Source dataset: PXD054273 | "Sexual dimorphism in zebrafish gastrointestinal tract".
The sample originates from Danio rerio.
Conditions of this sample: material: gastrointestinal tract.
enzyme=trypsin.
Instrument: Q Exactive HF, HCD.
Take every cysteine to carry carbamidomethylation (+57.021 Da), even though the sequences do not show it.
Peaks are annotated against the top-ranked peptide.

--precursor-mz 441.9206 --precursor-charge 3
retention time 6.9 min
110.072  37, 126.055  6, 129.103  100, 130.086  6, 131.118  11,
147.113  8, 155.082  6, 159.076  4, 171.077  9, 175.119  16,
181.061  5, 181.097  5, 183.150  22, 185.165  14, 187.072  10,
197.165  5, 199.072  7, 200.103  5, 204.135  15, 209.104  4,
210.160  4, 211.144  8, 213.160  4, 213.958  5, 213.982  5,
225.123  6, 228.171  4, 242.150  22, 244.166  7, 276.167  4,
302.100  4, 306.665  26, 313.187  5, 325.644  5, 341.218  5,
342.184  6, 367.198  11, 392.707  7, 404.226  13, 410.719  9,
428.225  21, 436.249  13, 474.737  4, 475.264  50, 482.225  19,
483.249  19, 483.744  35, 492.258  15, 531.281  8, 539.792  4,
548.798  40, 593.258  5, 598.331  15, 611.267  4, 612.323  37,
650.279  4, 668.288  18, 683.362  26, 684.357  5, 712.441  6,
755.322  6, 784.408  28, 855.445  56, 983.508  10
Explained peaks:
| m/z | ion |
|---|---|
| 175.119 | y1+ |
| 276.167 | y2+ |
| 404.226 | y3+ |
| 475.264 | y4+ |
| 612.323 | y5+ |
| 306.665 | y5++ |
| 683.362 | y6+ |
| 342.184 | y6++ |
| 784.408 | y7+ |
| 392.707 | y7++ |
| 855.445 | y8+ |
| 428.225 | y8++ |
| 983.508 | y9+ |
| 492.258 | y9++ |
| 548.798 | y10++ |
| 598.331 | y11++ |
| 228.171 | b2+ |
| 712.441 | b7+ |
| 483.249 | y9-H2O++ |
| 483.744 | y9-NH3++ |
| 539.792 | y10-H2O++ |
| 210.160 | b2-H2O+ |
| 211.144 | b2-NH3+ |
| 436.249 | prec-NH3+++ |
| 185.165 | VL-CO internal |
| 200.103 | QA internal |
| 209.104 | AH internal |
| 213.160 | VL internal |
| 242.150 | LQ internal |
| 313.187 | LQA internal |
| 341.218 | VLQ internal |
| 110.072 | imm. H |
Candidate: KVLQATAHAQTR [99%]
Molecular formula: C56H98N20O17
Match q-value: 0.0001
Observed mass: 1322.740 Da
Order not fixed by the main ion series: none
Probable co-eluting peptide: ESGEDYGK (2+, m/z 442.68): y1+ 147.113, y2+ 204.135, y3+ 367.198, y4+ 482.225, y5+ 611.267, y6+ 668.288, y7+ 755.322